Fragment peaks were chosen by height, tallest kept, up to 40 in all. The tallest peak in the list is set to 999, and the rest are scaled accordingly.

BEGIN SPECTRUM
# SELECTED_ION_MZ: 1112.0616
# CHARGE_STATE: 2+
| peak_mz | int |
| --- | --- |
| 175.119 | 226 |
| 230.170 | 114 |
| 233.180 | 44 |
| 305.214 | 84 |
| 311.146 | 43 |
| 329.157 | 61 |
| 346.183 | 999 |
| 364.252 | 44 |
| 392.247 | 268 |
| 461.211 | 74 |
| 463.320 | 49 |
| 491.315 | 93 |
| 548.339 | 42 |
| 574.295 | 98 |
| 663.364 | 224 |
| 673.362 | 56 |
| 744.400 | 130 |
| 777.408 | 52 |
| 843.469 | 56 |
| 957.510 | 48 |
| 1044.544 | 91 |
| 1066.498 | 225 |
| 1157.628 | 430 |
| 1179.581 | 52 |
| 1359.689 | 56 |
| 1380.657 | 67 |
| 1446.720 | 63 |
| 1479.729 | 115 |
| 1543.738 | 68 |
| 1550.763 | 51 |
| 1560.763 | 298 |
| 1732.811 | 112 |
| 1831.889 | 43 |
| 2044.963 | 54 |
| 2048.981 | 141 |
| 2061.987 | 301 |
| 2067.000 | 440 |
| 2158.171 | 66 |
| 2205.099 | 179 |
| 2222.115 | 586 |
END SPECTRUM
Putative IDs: {"[TMTpro]-SVGDNSSDLSNVAVIDGNR": "99%"}
Mods: a TMTpro tag on the N-terminus; Monoisotopic mass: 2222.1100 Da; Error: -0.6 ppm; Share of listed intensity explained: 68%; Protein's organism: Homo sapiens; Precursor neutral mass: 2222.109 Da; Residues the ladder does not order: S7-D8, G17-N18
Identified fragments: 175.119 is y1+, 305.214 is whole tag, 329.157 is y3-NH3+, 346.183 is y3+, 364.252 is a1+, 392.247 is b1+, 461.211 is y4+, 463.320 is a2+, 491.315 is b2+, 548.339 is b3+, 574.295 is y5+, 663.364 is b4+, 673.362 is y6+, 744.400 is y7+, 777.408 is b5+, 843.469 is y8+, 957.510 is y9+, 1044.544 is y10+, 1066.498 is b8+, 1157.628 is y11+, 1179.581 is b9+, 1359.689 is y13+, 1380.657 is b11+, 1446.720 is y14+, 1479.729 is b12+, 1543.738 is y15-NH3+, 1550.763 is b13+, 1560.763 is y15+, 1732.811 is y17+, 1831.889 is y18+

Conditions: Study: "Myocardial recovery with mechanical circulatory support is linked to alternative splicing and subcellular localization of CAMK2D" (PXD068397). Taxonomy: Homo sapiens. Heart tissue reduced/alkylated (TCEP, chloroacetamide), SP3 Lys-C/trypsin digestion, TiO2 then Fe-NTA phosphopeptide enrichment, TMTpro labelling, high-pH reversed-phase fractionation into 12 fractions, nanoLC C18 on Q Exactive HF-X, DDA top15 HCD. enzyme=trypsin. The mass spectrometer used for acquisition was Q Exactive HF-X. The peak lists were processed by MaxQuant, which moves fragments of known charge to their 1+ m/z.